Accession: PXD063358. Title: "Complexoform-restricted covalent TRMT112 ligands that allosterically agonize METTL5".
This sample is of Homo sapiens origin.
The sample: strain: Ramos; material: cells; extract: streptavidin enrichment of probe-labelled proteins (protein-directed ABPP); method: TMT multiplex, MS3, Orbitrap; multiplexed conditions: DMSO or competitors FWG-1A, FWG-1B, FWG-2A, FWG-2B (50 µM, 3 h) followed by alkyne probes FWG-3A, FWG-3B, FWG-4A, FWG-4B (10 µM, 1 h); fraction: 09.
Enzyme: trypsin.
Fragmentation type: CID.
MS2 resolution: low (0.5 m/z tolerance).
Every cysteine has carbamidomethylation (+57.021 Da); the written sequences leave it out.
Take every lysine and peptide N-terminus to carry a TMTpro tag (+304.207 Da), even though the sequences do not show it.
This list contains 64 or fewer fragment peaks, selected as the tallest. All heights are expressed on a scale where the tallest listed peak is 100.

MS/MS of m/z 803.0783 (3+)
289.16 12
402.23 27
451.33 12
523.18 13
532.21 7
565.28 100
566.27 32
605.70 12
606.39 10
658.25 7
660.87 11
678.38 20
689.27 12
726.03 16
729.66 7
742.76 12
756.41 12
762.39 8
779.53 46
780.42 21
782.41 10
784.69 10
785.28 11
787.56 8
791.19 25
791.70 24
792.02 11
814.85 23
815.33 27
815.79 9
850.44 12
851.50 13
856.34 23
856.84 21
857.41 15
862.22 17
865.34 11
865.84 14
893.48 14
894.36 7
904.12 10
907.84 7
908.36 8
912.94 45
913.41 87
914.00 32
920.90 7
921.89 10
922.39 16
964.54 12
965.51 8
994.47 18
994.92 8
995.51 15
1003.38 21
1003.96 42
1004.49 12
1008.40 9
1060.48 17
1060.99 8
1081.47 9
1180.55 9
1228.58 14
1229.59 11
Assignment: LCDSLTSFSQNATLYLNR [almost certain, 99%]
Mods: only the fixed ones; Mass error: -1.8 ppm; Explained intensity: 47%; Cleavages seen: 11 of 17; Protein: Gem-associated protein 4 (GEMIN4, P57678); Species: Homo sapiens; Measured neutral mass: 2406.213 Da; Residues whose order the peaks leave open: L1-L5, A12-T13, N17-R18
Labelled peaks: 289.16 (y2+), 402.23 (y3+), 565.28 (y4+), 678.38 (y5+), 850.44 (y7+), 964.54 (y8+), 893.48 (b5+), 994.47 (b6+), 1081.47 (b7+), 1228.58 (b8+), 658.25 (b9++), 865.34 (b13++), 921.89 (b14++), 1003.96 (b15++), 1060.48 (b16++), 913.41 (b14-H2O++), 779.53 (y6+ or b11++), 814.85 (b12++ or y14++), 566.27 (y4+ isotope), 894.36 (b5+ isotope), 965.51 (y8+ isotope), 1229.59 (b8+ isotope)